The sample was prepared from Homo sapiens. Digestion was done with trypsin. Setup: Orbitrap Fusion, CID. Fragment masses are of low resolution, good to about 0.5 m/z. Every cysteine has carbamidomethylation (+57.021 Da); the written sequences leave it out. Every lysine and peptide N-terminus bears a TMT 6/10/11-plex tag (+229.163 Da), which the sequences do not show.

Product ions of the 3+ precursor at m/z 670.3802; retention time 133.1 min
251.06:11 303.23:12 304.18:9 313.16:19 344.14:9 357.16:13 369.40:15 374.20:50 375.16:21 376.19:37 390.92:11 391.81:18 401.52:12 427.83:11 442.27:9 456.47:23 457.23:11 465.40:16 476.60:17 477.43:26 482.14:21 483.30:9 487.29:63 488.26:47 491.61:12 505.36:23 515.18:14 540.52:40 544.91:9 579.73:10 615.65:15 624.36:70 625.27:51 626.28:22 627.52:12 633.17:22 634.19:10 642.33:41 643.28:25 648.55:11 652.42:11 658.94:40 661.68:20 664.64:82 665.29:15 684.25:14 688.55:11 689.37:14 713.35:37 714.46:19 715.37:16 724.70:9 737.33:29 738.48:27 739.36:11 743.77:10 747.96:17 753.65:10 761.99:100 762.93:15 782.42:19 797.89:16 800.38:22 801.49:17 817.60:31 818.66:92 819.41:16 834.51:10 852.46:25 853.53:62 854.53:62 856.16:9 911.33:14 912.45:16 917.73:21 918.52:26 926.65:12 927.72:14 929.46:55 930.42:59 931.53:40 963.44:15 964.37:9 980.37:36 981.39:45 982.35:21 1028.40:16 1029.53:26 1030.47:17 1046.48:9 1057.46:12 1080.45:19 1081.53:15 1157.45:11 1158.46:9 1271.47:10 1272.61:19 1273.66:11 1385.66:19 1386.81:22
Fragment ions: b12++ 761.99 | b13++ 818.66 | p-H2O+++ 664.64 | y5+ 624.36 | y4+ 487.29 | b7+ 929.46 | y3+ 374.20 | y8+ 981.39 | b4+ 642.33 | y9++ 540.52 | b5+ 713.35 | y6+ 737.33 | y7+ 852.46 | b6+ 800.38 | y8+ iso1 982.35 | b11+ 1385.66 | y9+ 1080.45 | b5+ iso1 714.46 | b10+ 1272.61 | b6-H2O+ 782.42 | y9+ iso1 1081.53 | y12++ or b11-H2O++ 684.25 | y2+ 303.23 | b10+ iso1 1273.66 | b2+ 442.27
ID: LVSLASEVQ[Deamidated]DLHLAQR - 0.95
PTMs: deamidation on Q9
Calculated monoisotopic mass: 2008.1156 Da
Explained intensity: 39%
Bonds covered: 12 of 15
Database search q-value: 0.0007
Protein: Membrane-bound acylglycerophosphatidylinositol O-acyltransferase MBOAT7 (MBOAT7, Q96N66)
Species: Homo sapiens
Measured neutral mass: 2008.119 Da